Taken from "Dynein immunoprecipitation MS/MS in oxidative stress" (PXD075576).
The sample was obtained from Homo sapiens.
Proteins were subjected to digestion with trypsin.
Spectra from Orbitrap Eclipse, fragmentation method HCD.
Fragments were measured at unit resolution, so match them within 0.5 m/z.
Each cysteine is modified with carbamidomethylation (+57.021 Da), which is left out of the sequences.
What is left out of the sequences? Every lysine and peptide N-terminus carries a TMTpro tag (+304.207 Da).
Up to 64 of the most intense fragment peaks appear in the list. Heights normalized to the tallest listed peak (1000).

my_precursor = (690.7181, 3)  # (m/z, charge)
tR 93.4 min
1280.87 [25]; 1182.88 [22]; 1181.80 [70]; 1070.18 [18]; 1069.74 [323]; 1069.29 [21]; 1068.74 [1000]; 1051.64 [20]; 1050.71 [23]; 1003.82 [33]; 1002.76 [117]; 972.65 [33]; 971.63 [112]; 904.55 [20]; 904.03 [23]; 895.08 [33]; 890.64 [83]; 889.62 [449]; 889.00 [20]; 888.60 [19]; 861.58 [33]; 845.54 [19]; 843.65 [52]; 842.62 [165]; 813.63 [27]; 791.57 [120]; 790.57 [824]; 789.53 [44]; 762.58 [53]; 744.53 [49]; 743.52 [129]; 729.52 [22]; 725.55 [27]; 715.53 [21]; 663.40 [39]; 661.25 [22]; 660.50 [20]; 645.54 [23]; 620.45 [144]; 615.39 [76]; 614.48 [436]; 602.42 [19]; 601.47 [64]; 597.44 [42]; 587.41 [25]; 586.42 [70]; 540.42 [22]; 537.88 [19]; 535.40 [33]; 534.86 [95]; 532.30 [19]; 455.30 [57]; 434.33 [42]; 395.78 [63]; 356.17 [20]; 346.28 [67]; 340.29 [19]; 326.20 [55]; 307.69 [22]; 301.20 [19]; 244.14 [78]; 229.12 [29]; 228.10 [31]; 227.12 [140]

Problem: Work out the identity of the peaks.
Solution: y6 at 614.48, y7 at 743.52, y8 at 842.62, y9 at 971.63, y10 at 1068.74, y10 2+ at 534.86, y11 at 1181.80, y12 at 1280.87, b1 at 434.33, b3 at 620.45, b6 at 889.62, b7 at 1002.76, y6-NH3 at 597.44, y7-H2O at 725.55, y10-H2O at 1050.71, a5 at 762.58, a6 at 861.58, b5 or y15 2+ at 790.57, y6 13C at 615.39, y7 13C at 744.53, y8 13C at 843.65, b6 13C at 890.64, y9 13C at 972.65, b7 13C at 1003.82, y11 13C at 1182.88

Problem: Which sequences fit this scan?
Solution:
1. EGEAVVLPEVEPGLTAR (confidence 0.99)

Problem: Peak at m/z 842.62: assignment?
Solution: The signal at m/z 842.62 is annotated y8: the last 8 residues (VEPGLTAR), charge 1+.

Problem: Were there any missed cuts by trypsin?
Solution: None present.

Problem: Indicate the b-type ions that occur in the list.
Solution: b1, b3, b6 and b7.